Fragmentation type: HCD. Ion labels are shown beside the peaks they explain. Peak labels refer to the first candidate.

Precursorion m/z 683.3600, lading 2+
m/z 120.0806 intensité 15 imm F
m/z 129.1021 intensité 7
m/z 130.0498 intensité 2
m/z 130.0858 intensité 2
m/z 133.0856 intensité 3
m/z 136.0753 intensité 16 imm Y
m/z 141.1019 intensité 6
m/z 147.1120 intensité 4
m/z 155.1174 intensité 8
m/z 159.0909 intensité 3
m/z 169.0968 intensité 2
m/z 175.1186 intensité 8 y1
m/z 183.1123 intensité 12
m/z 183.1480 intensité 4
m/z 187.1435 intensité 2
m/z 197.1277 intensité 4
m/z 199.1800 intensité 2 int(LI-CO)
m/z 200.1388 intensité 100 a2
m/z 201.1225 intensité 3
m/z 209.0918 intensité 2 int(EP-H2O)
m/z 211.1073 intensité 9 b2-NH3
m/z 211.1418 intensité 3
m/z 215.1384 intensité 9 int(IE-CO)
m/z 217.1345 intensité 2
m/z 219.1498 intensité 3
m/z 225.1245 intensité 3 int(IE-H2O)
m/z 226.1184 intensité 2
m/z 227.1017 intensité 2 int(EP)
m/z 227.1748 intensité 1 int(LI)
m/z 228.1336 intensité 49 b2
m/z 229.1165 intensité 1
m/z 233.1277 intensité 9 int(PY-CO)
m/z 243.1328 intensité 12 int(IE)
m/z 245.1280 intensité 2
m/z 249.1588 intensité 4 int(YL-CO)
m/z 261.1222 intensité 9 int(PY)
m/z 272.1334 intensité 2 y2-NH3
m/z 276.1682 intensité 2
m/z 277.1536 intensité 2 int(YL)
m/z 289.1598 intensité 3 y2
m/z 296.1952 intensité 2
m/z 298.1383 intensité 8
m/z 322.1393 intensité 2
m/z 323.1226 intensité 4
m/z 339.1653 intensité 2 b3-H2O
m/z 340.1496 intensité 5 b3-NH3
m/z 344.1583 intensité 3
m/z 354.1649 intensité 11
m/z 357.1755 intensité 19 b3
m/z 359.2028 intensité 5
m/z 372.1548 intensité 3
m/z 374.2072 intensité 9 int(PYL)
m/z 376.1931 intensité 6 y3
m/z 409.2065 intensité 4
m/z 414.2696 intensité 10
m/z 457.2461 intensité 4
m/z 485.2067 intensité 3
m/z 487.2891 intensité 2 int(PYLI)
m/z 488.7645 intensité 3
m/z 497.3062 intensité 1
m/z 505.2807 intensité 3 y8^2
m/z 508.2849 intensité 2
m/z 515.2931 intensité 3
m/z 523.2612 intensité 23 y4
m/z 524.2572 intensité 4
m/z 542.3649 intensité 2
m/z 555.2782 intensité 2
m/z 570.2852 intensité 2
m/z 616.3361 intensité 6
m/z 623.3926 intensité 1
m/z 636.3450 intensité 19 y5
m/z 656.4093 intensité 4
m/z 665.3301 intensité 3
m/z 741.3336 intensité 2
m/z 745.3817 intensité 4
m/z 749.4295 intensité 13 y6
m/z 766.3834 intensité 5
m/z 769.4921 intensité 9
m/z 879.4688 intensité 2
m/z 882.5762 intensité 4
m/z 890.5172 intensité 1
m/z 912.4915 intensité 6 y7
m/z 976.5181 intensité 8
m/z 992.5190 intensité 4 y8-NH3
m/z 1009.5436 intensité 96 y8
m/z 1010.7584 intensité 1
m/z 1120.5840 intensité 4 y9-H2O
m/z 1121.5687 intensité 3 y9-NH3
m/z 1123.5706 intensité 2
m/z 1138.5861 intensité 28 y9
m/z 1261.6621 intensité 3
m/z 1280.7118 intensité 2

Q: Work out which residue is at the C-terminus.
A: R, that is, arginine.

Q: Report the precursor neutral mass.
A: The neutral mass is 1364.705 Da, from (m/z − 1.00728) × 2.

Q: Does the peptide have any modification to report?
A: No reportable modification.

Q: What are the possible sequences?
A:
  NIEPYLIFSNR, 0.99